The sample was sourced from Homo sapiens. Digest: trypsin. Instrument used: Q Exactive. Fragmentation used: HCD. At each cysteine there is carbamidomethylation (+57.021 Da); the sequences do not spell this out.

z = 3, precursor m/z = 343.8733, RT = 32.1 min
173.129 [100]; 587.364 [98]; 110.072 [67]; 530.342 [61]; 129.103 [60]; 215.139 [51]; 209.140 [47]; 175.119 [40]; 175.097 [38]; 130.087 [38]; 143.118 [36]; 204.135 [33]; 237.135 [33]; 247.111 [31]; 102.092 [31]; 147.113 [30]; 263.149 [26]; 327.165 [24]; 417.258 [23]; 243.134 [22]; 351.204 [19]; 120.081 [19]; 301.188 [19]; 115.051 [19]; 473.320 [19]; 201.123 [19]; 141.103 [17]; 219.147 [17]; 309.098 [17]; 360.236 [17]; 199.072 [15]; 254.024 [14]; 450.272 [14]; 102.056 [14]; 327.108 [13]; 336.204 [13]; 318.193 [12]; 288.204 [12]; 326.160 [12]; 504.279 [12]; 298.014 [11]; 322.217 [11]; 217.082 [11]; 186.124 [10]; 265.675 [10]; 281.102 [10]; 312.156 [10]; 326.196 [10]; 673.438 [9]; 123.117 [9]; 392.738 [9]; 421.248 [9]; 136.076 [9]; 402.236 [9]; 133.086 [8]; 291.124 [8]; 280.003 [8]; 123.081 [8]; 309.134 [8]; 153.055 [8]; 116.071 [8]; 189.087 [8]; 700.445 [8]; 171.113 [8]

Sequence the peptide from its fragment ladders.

The precursor's neutral mass is 1028.598 Da, given m/z 343.8733 and charge 3+.

y ions, from the C-terminus, starting at water plus a proton (19.018):
y1 175.119: +156.101 = R
y? 417.258: +242.139 = maybe E + L/I, or K + N; order not shown
y? 530.342: +113.084 = L/I
y? 587.364: +57.022 = G
y? 700.445: +113.081 = L/I
End of the y ladder to MH+: 329.16 = a gap (residues unknown)

Partial sequence: <329.16>LGL<242.139>R. L is written for L/I.

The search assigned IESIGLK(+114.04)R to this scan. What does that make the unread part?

- IES: calculated 329.159, observed 329.16
- K(+114.04): calculated 242.138, observed 242.139
Its calculated mass is 1028.598 Da, and the precursor gives 1028.598.

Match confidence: 99%
Peaks accounted for: immonium E (102.056), y1 (175.119), a2 (215.139), b2 (243.134), y3^2 (265.675), b3-H2O (312.156), y2 (417.258), y3 (530.342), y4 (587.364), y5 (700.445)